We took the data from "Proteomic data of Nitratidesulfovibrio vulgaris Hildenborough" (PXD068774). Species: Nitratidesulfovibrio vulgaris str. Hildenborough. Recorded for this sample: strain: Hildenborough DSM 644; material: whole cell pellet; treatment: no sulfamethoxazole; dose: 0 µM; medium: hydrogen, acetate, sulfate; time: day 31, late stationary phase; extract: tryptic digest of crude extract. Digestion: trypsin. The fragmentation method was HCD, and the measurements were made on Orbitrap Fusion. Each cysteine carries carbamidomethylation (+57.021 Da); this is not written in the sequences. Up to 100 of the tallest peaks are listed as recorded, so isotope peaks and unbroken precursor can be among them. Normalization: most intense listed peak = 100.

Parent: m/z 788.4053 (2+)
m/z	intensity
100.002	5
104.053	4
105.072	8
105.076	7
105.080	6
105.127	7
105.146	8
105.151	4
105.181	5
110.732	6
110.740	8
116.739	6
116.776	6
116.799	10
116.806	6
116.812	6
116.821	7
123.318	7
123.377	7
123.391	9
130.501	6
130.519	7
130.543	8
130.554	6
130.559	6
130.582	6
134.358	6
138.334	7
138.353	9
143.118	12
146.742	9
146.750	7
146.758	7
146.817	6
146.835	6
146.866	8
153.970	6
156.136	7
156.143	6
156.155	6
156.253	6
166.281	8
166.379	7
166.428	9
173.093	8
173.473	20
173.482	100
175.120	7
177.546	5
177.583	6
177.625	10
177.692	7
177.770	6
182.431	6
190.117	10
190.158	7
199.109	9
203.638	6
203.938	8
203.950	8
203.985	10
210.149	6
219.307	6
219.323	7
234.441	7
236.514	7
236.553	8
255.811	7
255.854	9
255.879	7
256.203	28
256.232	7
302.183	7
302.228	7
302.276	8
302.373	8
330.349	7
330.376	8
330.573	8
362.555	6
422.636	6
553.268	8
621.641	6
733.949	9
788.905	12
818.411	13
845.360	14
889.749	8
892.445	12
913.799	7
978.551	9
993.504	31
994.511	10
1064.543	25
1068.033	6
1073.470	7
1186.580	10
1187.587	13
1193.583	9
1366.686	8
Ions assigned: 175.120 is y1 | 993.504 is y9 | 1064.543 is y10 | 1193.583 is y11 | 818.411 is y7-NH3 | 994.511 is y9 isotope
Hits: {"IPTAEATGFDDLLGR": 0.90}
Molecular formula: C69H110N18O24
Mass error: +1.3 ppm
Intensity explained: 10%
Bonds covered: 4 of 14
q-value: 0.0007
Source protein: Glucokinase, putative (DVU_1035, Q72D94)
Residues: 37-51
Order taken from the database: I1-A4, T7-G14